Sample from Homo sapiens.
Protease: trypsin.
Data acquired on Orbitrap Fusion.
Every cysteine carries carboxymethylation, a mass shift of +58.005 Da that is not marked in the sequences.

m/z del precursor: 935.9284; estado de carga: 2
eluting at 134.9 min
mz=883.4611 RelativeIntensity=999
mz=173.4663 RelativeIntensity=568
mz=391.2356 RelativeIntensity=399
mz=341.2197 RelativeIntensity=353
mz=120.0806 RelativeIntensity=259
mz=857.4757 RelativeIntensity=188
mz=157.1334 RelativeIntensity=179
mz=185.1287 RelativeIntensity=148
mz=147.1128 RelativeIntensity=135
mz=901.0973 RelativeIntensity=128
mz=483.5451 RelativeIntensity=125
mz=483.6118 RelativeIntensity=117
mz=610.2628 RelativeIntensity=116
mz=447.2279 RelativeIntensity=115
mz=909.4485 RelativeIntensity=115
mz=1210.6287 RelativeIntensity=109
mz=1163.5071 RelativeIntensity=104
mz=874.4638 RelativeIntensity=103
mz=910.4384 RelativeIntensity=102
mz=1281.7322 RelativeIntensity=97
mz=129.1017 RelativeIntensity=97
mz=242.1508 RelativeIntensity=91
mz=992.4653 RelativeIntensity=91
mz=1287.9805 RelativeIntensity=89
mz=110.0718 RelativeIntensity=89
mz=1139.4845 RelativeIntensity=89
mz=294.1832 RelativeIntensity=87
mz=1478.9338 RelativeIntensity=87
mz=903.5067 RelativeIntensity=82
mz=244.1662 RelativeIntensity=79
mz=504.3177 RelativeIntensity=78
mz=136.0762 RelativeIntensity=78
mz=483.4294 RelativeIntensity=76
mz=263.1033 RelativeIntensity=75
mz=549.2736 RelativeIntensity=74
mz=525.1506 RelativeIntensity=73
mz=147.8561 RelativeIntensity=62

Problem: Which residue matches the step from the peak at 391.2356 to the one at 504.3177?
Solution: The distance between the peaks is 113.0821, which fits the residue mass of leucine or isoleucine (L/I), 113.0841.

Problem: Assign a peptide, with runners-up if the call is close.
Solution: ALFDFNGNDEEDLPFK
Estimated probability: 0.99
Lower-ranked matches: none found

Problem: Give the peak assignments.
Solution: imm. F = 120.08 | y1-18 = 129.10 | y1 = 147.11 | a2 = 157.13 | b2 = 185.13 | y2 = 294.18 | y3 = 391.24 | b4 = 447.23 | y4 = 504.32 | y8 = 992.47 | y10 = 1163.51